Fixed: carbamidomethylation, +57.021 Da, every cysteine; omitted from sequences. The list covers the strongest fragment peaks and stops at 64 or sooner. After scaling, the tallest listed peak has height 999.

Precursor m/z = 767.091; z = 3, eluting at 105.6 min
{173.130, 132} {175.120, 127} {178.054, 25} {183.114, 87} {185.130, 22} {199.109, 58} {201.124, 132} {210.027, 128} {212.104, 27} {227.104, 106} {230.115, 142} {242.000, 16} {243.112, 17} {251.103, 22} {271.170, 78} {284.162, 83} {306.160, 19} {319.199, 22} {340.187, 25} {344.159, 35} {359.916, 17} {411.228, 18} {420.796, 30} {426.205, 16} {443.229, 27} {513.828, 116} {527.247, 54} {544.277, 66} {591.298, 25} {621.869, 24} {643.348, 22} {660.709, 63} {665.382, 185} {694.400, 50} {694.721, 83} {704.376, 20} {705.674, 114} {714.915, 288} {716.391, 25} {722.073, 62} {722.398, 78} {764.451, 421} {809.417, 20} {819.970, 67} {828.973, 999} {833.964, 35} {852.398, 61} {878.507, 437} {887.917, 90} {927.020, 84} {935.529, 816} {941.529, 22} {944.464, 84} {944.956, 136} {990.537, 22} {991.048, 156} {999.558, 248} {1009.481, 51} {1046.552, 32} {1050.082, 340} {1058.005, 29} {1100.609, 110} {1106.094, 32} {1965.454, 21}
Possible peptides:
1. VTTQNVEVVSTDADRGLILIR [99%]
PTMs: none
Molecular formula: C98H171N29O34
Calculated monoisotopic mass: 2298.2543 Da
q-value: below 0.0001
Order taken from the database: T11-D12, A13-D14, R15-I20
Marked peaks: 828.97: y15^2; 935.53: y17^2; 878.51: y16^2; 764.45: y14^2; 1050.08: y19^2; 714.92: y13^2; 999.56: y18^2; 665.38: y12^2; 991.05: y18-NH3^2; 230.12: internal-TQ; 201.12: b2; 173.13: a2; 175.12: y1; 513.83: y9^2; 1100.61: y20^2; 183.11: b2-H2O; 927.02: y17-NH3^2; 284.16: b3-H2O; 819.97: y15-H2O^2; 544.28: b5; 527.25: b5-NH3; 344.16: internal-TQN; 420.80: y7^2; 212.10: internal-TQ-H2O; 443.23: internal-TQNV; 621.87: y11^2; 643.35: b6; 243.11: internal-QN

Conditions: Protease for the digest: trypsin. Spectrometer: Q Exactive.